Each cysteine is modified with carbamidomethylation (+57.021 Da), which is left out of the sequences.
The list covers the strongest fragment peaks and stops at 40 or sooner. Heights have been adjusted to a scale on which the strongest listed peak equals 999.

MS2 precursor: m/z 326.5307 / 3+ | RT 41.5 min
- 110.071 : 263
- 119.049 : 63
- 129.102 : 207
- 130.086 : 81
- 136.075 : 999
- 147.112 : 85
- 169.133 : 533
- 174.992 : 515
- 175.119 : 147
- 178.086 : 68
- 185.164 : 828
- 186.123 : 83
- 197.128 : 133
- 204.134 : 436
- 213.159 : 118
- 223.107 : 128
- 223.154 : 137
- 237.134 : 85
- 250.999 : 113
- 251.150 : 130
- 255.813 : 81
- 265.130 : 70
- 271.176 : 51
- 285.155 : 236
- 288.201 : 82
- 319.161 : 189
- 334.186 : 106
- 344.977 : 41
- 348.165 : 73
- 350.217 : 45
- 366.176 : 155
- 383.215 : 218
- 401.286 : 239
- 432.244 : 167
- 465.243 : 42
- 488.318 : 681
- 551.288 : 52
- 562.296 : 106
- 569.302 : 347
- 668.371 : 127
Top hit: LVPVHIDGK
Probability correct: 0.99
Other contenders: -
PTMs: none; Error: -0.3 ppm; Explained intensity: 48%; Backbone bonds with an ion: 7 of 8; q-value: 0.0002; Precursor neutral mass: 976.570 Da
Peak assignments: 185.164 a2; 204.134 y2; 569.302 y5; 110.071 imm(H); 285.155 y5++; 383.215 y7++; 129.102 y1-H2O; 319.161 y3; 432.244 y4; 366.176 int. HID; 668.371 y6; 213.159 b2; 334.186 int. PVH; 562.296 int. PVHID; 147.112 y1; 186.123 y2-H2O; 255.813 y7+++; 130.086 y1-NH3; 551.288 y5-H2O; 350.217 int. VHI; 465.243 int. VHID

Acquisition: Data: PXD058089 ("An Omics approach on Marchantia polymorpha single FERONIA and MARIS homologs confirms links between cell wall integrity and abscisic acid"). The sample was taken from Marchantia polymorpha. The sample: run type: fraction series; material: thallus with rhizoids; pooled conditions: Tak-1, Tak-2, Mpfer-1, Mpmri-1; extract: strong cation exchange fractionation; fraction: SCX fraction 8. Proteolytic enzyme: trypsin. MS instrument: Q Exactive Plus | fragmentation: HCD.